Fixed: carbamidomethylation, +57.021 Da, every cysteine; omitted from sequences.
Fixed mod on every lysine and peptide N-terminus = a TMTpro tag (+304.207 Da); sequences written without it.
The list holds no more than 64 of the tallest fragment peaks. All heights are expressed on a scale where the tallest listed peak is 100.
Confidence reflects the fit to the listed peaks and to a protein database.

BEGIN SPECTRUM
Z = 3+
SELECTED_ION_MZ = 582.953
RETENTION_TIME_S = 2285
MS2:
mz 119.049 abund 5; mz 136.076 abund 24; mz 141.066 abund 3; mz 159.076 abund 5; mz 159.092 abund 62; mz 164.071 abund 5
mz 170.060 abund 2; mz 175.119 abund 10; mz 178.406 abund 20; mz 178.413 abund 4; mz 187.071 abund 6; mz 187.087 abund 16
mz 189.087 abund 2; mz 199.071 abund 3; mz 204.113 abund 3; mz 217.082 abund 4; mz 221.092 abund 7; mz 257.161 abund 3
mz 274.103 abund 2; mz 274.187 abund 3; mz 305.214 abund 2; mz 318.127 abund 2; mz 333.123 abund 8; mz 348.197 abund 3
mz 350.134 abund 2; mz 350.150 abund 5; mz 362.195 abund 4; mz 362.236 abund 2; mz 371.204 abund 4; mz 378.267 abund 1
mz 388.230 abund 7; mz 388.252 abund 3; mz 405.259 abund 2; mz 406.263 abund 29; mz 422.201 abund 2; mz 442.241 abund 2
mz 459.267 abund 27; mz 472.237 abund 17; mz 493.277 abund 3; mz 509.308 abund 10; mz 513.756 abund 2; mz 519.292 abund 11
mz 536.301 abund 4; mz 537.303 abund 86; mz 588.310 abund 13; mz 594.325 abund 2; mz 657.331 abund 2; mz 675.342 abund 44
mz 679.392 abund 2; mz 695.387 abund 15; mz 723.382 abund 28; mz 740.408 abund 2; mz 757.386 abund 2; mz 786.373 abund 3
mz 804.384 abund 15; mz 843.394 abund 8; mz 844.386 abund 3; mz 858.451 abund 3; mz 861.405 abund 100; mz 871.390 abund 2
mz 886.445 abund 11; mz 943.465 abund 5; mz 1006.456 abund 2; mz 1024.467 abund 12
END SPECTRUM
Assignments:
* 861.41 = y8
* 537.30 = b2
* 159.09 = immonium W
* 675.34 = y6
* 406.26 = b1
* 459.27 = y4
* 804.38 = y7
* 588.31 = y5
* 886.45 = b4
* 519.29 = b2-H2O
* 175.12 = y1
* 509.31 = a2
* 843.39 = y8-H2O
* 388.23 = y3
* 187.07 = int. GE
* 159.08 = int. GE-CO
* 350.15 = int. W[Oxidation]F
* 943.47 = b5
* 217.08 = int. ES
* 371.20 = y3-NH3
* 274.19 = y2
* 844.39 = y8-NH3
* 858.45 = a4
* 786.37 = y7-H2O
* 199.07 = int. ES-H2O
* 257.16 = y2-NH3
* 657.33 = y6-H2O
* 189.09 = int. ES-CO
* 274.10 = int. GES
* 422.20 = y8-H2O^2
* 442.24 = y4-NH3
* 305.21 = tag ion
* 378.27 = a1
ID: TMW[Oxidation]FGESEANVR
Est. probability: 98%
Modifications: oxidation on W3
Chemical formula: C70[13C]7H116N18[15N]2O24S
Share of listed intensity explained: 70%
Backbone bonds with an ion: 10 of 11
Protein match: Transitional endoplasmic reticulum ATPase (VCP, P55072)
Position in protein: 549-560

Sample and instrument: The material is from Homo sapiens. Experimental condition: strain: HCT116; material: cell lysate; extract: soluble fraction after 48-58 °C heat gradient; multiplexed treatments: water control, O-acetyl-ADP-ribose, ADP-ribose, nicotinamide, NAD, AMP (1 mM each). The proteins underwent trypsin digestion. For these measurements the instrument was Orbitrap Fusion Lumos and fragmentation was done by HCD.